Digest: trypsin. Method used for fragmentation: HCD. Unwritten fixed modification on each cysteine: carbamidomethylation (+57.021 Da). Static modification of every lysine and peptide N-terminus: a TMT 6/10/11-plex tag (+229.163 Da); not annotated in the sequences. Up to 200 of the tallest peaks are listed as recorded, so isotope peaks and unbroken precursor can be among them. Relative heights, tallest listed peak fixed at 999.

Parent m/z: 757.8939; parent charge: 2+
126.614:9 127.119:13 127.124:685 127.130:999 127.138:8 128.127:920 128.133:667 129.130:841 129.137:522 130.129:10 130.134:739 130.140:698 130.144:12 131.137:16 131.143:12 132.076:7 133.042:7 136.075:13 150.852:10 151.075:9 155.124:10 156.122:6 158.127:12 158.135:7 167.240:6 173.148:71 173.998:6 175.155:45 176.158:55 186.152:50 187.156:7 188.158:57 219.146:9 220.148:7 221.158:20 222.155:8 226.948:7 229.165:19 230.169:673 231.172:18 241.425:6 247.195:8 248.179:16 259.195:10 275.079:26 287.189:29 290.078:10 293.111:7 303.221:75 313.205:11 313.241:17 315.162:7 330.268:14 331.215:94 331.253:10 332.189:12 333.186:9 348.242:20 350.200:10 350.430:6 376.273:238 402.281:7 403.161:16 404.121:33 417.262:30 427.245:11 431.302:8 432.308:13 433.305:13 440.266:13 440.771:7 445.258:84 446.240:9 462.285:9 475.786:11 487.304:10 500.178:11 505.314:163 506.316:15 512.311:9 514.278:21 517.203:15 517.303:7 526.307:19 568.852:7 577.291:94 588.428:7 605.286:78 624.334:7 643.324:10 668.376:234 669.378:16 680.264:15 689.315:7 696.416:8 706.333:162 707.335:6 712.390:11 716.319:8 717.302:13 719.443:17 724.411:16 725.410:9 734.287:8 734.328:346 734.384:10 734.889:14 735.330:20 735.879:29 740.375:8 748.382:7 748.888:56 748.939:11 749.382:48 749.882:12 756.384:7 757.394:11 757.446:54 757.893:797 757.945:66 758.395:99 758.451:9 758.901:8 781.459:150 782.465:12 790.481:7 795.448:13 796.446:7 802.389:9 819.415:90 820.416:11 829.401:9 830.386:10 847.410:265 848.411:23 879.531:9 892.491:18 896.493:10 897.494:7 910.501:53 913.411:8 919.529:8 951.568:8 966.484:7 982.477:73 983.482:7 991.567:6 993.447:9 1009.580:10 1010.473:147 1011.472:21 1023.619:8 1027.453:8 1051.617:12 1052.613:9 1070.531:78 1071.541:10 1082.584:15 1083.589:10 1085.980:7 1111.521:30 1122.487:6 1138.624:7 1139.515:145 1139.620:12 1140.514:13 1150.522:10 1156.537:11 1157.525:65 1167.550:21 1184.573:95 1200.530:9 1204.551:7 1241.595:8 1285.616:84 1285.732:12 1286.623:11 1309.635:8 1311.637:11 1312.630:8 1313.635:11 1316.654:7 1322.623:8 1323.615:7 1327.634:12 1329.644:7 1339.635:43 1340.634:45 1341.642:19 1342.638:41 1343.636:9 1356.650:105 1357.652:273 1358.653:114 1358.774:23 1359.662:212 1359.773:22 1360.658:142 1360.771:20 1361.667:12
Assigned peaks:
mz,ion
127.119,reporter
127.124,reporter
127.130,reporter
127.138,reporter
128.127,reporter
128.133,reporter
129.130,reporter
129.137,reporter
130.129,reporter
130.134,reporter
130.140,reporter
130.144,reporter
131.137,reporter
131.143,reporter
133.042,imm. C(cam)
136.075,imm. Y
230.169,intact tag
231.172,intact tag M+1
275.079,NC internal
290.078,CE internal
293.111,YE internal
303.221,a1
331.215,b1
376.273,y1
403.161,CEL internal
404.121,NCE internal
417.262,a2
427.245,b2-H2O
445.258,b2
487.304,y2-H2O
505.314,y2
506.316,y2 M+1
517.203,NCEL internal
577.291,a3
605.286,b3
668.376,y3
669.378,y3 M+1
706.333,a4
707.335,a4 M+1
716.319,b4-H2O
717.302,b4-NH3
734.328,b4
735.330,b4 M+1
748.888,parent-H2O++
757.893,parent++
758.395,parent++ M+1
758.901,parent++ M+2
781.459,y4
782.465,y4 M+1
819.415,a5
820.416,a5 M+1
829.401,b5-H2O
830.386,b5-NH3
847.410,b5
848.411,b5 M+1
892.491,y5-H2O
910.501,y5
982.477,a6
983.482,a6 M+1
993.447,b6-NH3
1010.473,b6
1011.472,b6 M+1
1070.531,y6
1071.541,y6 M+1
1111.521,a7
1122.487,b7-NH3
1139.515,b7
1140.514,b7 M+1
1167.550,y7-NH3
1184.573,y7
Top hit: TNCELYEK [99%]
Mods: only the fixed ones
Calculated mass: 1513.7852 Da
Mass error: -7.9 ppm
Intensity explained: 80%
Stretches of unproven order: none